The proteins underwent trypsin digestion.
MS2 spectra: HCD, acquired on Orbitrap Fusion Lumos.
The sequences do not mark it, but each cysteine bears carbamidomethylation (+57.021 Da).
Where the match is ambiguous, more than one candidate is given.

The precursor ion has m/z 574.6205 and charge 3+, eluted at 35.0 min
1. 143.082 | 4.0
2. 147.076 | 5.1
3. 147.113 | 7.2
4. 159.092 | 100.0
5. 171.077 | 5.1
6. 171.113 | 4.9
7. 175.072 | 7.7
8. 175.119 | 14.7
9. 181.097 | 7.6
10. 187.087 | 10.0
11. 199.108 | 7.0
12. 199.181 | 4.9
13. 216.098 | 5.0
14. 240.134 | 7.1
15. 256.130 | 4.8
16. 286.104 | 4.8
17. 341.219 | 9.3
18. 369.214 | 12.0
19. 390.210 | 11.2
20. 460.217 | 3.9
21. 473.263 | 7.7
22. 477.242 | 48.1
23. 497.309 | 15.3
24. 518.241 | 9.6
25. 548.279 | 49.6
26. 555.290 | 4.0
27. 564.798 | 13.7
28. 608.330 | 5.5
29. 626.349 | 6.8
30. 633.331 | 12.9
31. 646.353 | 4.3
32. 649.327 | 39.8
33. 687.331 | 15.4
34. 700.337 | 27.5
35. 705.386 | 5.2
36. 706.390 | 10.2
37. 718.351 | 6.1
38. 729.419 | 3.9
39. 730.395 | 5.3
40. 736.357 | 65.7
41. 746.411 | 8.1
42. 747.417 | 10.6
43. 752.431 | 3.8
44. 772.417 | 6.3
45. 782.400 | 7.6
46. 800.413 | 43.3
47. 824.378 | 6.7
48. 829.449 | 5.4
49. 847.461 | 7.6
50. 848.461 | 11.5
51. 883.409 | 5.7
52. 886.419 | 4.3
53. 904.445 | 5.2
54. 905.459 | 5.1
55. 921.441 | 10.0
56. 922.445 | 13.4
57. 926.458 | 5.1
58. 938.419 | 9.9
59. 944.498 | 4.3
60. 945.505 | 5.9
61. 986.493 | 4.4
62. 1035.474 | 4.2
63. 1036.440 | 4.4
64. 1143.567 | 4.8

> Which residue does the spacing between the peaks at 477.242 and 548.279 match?
Observed 71.037, residue mass 71.037, matched to alanine (A).

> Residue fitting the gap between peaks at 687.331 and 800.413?
Subtraction gives 113.082, which matches the residue mass of leucine or isoleucine (L/I) (113.084).

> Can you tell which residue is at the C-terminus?
It is arginine (R).

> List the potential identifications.
SSEKPTGLWSTASSQR (99%)

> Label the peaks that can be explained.
175.119 -> y1 +R; 390.210 -> y3 +SQ; 477.242 -> y4 +S; 548.279 -> y5 +A; 649.327 -> y6 +T; 736.357 -> y7 +S; 922.445 -> y8 +W; 175.072 -> b2 +SS; 687.331 -> b7; 800.413 -> b8 +L; 986.493 -> b9 +W; 460.217 -> y4-NH3; 718.351 -> y7-H2O; 286.104 -> b3-H2O; 256.130 -> b5-H2O²⁺; 782.400 -> b8-H2O; 147.076 -> a2; 772.417 -> a8; 171.113 -> int GL; 181.097 -> int PT-H2O; 199.108 -> int PT; 216.098 -> int SQ; 369.214 -> int PTGL; 555.290 -> int PTGLW; 159.092 -> W immonium

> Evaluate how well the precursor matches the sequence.
The m/z calculates to 574.6200, so the error is +1.0 ppm.

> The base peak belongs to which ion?
The peak at m/z 159.092 is W immonium: the immonium ion of tryptophan.

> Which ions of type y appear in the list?
y1, y3, y4, y5, y6, y7 and y8.